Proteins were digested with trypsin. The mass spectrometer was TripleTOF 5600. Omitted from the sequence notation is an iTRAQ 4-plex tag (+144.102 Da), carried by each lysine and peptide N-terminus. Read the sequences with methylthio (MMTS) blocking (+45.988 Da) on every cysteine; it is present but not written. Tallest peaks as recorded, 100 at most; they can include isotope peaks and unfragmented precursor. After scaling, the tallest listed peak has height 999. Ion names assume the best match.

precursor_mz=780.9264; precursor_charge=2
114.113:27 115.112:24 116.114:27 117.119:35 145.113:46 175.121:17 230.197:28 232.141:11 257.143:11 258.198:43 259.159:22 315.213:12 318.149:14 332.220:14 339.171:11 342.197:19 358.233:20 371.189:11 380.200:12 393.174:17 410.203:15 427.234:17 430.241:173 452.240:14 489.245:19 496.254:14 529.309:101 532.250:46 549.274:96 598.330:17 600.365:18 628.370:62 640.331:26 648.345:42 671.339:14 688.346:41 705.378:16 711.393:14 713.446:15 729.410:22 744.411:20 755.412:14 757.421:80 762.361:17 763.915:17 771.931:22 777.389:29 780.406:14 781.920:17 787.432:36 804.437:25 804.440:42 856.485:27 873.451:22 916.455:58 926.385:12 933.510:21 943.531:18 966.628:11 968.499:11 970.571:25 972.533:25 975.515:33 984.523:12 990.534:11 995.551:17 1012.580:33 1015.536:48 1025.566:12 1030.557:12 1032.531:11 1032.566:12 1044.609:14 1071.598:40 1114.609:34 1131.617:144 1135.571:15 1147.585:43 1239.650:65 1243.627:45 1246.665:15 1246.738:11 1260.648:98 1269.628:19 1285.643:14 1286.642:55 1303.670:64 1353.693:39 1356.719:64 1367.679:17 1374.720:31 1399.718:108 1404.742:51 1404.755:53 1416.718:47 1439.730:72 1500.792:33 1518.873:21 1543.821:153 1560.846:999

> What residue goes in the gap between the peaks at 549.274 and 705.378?
Peak-to-peak difference 156.104; matches arginine (R), residue mass 156.101.

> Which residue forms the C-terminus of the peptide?
R, that is, arginine.

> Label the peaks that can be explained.
  175.121 y1 +R
  232.141 y2 +G
  549.274 y5 +PGY
  705.378 y6 +R
  804.440 y7 +V
  1032.566 y9 +VE
  1131.617 y10 +V
  1246.665 y11 +D
  1303.670 y12 +G
  258.198 b1 +L
  315.213 b2 +G
  430.241 b3 +D
  529.309 b4 +V
  628.370 b5 +V
  757.421 b6 +E
  856.485 b7 +V
  1012.580 b8 +R
  532.250 y5-NH3
  688.346 y6-NH3
  787.432 y7-NH3
  916.455 y8-NH3
  1015.536 y9-NH3
  1114.609 y10-NH3
  1285.643 y12-H2O
  1286.642 y12-NH3
  995.551 b8-NH3
  230.197 a1
  771.931 parent-H2O^2
  371.189 internal-GDVV
  114.113 reporter
  115.112 reporter
  116.114 reporter
  117.119 reporter

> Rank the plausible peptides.
LGDVVEVRPGYGR
Confidence in the match: 99%

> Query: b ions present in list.
b1, b2, b3, b4, b5, b6, b7 and b8.